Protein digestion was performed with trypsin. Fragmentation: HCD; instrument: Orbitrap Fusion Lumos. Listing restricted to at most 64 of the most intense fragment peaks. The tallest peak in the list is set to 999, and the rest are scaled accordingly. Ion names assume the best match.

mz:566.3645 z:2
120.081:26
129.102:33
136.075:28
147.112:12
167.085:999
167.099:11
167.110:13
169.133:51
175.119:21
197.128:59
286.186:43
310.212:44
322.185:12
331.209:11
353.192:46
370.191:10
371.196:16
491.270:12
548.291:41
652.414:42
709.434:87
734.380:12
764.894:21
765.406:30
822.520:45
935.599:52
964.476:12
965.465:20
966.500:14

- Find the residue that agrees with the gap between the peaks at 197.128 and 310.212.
  gap=113.084; residue=leucine or isoleucine (L/I); residue mass=113.084

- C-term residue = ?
  Arginine (R).

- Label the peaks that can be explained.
  175.12 y_1 +R | 652.41 y_6 | 709.43 y_7 +G | 822.52 y_8 +L | 935.60 y_9 +L | 197.13 b_2 +PV | 310.21 b_3 +L | 169.13 a_2

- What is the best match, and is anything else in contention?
  PVLLGPPLLGR, 0.99

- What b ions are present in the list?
  b2 and b3.

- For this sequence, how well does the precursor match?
  The deviation from the calculated m/z of 566.3661 is -2.8 ppm.

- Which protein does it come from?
  Monocarboxylate transporter 1 (SLC16A1, P53985), residues 401 to 411.

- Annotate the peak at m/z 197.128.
  m/z 197.128 corresponds to b_2, i.e. the first 2 residues (PV), charge 1+.